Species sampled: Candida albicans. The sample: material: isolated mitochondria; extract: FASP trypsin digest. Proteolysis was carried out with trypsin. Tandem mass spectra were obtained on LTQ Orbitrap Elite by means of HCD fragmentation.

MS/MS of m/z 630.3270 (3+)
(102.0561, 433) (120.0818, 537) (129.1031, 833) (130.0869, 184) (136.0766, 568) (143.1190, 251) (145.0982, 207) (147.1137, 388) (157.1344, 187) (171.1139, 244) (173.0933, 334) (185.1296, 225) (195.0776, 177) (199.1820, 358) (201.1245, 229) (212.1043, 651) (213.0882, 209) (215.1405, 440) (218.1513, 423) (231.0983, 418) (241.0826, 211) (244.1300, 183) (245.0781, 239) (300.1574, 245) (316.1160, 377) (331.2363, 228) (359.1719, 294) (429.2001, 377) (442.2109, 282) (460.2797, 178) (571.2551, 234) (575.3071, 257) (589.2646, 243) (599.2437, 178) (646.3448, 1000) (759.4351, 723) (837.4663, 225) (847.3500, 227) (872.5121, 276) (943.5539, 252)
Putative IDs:
  EEPNFTEVALIADEIAK: 0.99
Mods: none | Precursor mass error: +6.7 ppm | Explained intensity: 76% | Backbone bonds with an ion: 10 of 16 | From protein: ATP synthase subunit gamma (ATP3, A0A1D8PRY3) | Residues: 156-172 | Organism: Candida albicans | Measured neutral mass: 1887.959 Da | Order taken from the database: E1-E7
Peak identities: 147.11 [y1+ +K] | 218.15 [y2+ +A] | 331.24 [y3+ +I] | 460.28 [y4+ +E] | 575.31 [y5+ +D] | 646.34 [y6+ +A] | 759.44 [y7+ +I] | 872.51 [y8+ +L] | 943.55 [y9+ +A] | 847.35 [b7+] | 129.10 [y1-H2O+] | 130.09 [y1-NH3+] | 201.12 [y2-NH3+] | 241.08 [b2-H2O+] | 599.24 [b5-H2O+] | 102.06 [a1+] | 231.10 [a2+] | 143.12 [int. VA-CO] | 157.13 [int. AL-CO] | 171.11 [int. VA] | 185.13 [int. AL] | 212.10 [int. PN] | 245.08 [int. DE] | 300.16 [int. EVA] | 316.12 [int. ADE] | 359.17 [int. PNF] | 429.20 [int. IADE] | 589.26 [int. PNFTE] | 120.08 [imm(F)]